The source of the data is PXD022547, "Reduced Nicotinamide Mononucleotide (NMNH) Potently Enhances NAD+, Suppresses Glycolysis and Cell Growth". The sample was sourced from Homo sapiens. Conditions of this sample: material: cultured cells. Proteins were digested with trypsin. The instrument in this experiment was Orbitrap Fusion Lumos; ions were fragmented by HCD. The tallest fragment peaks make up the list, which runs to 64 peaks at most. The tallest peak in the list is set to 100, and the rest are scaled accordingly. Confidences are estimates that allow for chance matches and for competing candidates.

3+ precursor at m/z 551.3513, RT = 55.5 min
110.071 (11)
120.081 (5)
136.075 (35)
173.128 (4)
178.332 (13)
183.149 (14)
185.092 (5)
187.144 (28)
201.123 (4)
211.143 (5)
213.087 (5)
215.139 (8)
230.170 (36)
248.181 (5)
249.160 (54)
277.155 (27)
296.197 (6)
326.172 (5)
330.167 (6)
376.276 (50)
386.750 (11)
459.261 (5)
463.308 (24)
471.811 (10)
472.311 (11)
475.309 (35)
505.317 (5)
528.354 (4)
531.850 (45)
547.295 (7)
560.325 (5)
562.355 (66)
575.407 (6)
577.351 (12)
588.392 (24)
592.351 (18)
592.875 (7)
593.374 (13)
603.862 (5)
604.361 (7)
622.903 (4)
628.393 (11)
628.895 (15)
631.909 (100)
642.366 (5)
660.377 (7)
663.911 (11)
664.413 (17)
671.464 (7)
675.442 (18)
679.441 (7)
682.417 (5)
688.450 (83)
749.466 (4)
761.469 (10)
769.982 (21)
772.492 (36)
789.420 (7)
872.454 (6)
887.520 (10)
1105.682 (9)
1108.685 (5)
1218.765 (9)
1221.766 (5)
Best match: IYISLLK(tmt)ESK(tmt) - 99%
Modifications: a TMT 6/10/11-plex tag on K7 and a TMT 6/10/11-plex tag on K10
Mass error: -0.3 ppm
From protein: Catenin delta-1 (CTNND1, O60716)
Position in protein: 667-676
Order not shown by the fragments: none
Matched peaks: y1 (376.276), y2 (463.308), y3 (592.351), y4^2+ (475.309), y5^2+ (531.850), y6^2+ (588.392), y7^2+ (631.909), y8^2+ (688.450), y9^2+ (769.982), b2 (277.155), y7-H2O^2+ (622.903), y8-H2O^2+ (679.441), y9-NH3^2+ (761.469), b4-H2O (459.261), a2 (249.160), internal IS-CO (173.128), internal IS (201.123), internal SLLK(tmt) (671.464), imm(Y) (136.075), intact tag (230.170)